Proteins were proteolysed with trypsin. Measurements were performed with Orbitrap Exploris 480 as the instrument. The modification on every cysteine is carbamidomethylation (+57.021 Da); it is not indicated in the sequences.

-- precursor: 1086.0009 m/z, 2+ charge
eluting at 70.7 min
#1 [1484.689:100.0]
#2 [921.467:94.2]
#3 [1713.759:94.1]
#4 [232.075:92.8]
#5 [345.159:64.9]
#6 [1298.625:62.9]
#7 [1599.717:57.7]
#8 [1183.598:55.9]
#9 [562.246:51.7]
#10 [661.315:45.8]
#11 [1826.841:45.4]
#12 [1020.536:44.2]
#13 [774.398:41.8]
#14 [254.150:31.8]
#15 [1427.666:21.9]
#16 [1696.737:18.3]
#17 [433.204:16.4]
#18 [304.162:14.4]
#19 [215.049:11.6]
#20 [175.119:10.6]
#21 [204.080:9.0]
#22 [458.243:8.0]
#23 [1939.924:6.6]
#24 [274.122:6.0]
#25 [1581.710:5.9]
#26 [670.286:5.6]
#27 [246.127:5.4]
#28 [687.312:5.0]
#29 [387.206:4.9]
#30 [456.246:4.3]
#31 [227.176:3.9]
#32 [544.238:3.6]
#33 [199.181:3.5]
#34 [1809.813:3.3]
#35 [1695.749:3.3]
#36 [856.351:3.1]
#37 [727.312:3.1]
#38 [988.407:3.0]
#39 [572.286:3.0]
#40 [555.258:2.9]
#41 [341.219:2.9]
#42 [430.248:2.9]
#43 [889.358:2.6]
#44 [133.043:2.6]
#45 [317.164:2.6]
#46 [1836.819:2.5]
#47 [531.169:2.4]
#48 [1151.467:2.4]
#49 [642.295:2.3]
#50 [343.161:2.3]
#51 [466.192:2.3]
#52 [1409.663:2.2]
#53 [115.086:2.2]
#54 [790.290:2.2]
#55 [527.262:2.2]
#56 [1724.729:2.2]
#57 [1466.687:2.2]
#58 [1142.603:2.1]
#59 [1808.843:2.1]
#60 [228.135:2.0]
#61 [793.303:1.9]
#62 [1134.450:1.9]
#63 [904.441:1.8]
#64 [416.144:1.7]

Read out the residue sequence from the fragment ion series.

A precursor at m/z 1086.0009 with charge 2+ means a neutral mass of 2169.987 Da.

y series read C-terminus first; origin at water plus a proton (19.018):
y1 175.119: +156.101 = R
y2 304.162: +129.043 = E
y3 433.204: +129.042 = E
y4 562.246: +129.042 = E
y5 661.315: +99.069 = V
y6 774.398: +113.083 = L/I
y7 921.467: +147.069 = F
y8 1020.536: +99.069 = V
y9 1183.598: +163.062 = Y
y10 1298.625: +115.027 = D
y11 1427.666: +129.041 = E
y12 1484.689: +57.023 = G
y13 1599.717: +115.028 = D
y14 1713.759: +114.042 = N
y15 1826.841: +113.082 = L/I
y16 1939.924: +113.083 = L/I
From the final y ion to the full peptide (MH+): 231.07 = a gap that could be A + C(+57.02)

b series read N-terminus first; origin at a proton (1.007):
b2 232.075: +231.068 = a gap that could be A + C(+57.02)
b3 345.159: +113.084 = L/I
b4 458.243: +113.084 = L/I
b5 572.286: +114.043 = N
b6 687.312: +115.026 = D
b? 988.407: +301.095 = a gap that could be D + W
b? 1151.467: +163.060 = Y

Sequence with mass gaps: {231.068}LLNDGEDYVFLVEEER. Read L as L or I.

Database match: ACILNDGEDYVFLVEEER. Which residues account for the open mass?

Gap 231.068 -> AC[+57.0215] (231.068)
Total: 2169.989 Da calculated, 2169.987 Da from the precursor.

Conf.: secure
Peaks accounted for:
y1 175.119
y2 304.162
y3 433.204
y4 562.246
y5 661.315
y6 774.398
y7 921.467
y8 1020.536
y9 1183.598
y10 1298.625
y11 1427.666
y12 1484.689
y13 1599.717
y14 1713.759
y15 1826.841
y16 1939.924
b2 232.075
b3 345.159
b4 458.243
b5 572.286
b6 687.312
b9 988.407
b10 1151.467
y4-H2O 544.238
y7-NH3 904.441
y11-H2O 1409.663
y12-H2O 1466.687
y13-H2O 1581.710
y14-H2O 1695.749
y14-NH3 1696.737
y15-H2O 1808.843
y15-NH3 1809.813
b5-NH3 555.258
b6-NH3 670.286
b7-NH3 727.312
b8-NH3 856.351
b10-NH3 1134.450
a2 204.080
a3 317.164
a4 430.248
int. IL-CO 199.181
int. IL 227.176
int. LN 228.135
int. CI-CO 246.127
int. CI 274.122
int. ILN 341.219
int. LND 343.161
int. CIL 387.206
int. NDGE 416.144
int. ILND 456.246
imm. C(cam) 133.043